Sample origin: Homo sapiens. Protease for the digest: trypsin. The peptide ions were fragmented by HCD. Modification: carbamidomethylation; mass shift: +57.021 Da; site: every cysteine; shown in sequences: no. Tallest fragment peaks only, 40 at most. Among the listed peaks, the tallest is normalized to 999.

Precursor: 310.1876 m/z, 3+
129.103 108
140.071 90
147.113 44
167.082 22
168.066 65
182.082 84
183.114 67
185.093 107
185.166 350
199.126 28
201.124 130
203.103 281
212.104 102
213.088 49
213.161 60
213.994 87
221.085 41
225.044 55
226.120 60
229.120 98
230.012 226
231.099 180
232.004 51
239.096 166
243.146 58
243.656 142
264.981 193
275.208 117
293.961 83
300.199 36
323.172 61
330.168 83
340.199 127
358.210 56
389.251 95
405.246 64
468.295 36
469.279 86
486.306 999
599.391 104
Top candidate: TEVIPNKK
Probability correct: 99%
Alternative assignments: nothing close
Theoretical neutral mass: 927.5389 Da
Share of listed intensity explained: 68%
Backbone bonds with an ion: 6 of 7
Precursor neutral mass: 927.541 Da
Order not fixed by the main ion series: T1-E2
Interpreted peaks: 147.113: y1; 275.208: y2; 389.251: y3; 486.306: y4; 243.656: y4^2+; 599.391: y5; 300.199: y5^2+; 231.099: b2; 330.168: b3; 129.103: y1-H2O; 468.295: y4-H2O; 469.279: y4-NH3; 405.246: y7-H2O^2+; 213.088: b2-H2O; 203.103: a2; 185.166: VI-CO internal; 201.124: EV-CO internal; 212.104: PN internal; 213.161: VI internal; 229.120: EV internal; 243.146: NK internal; 340.199: PNK internal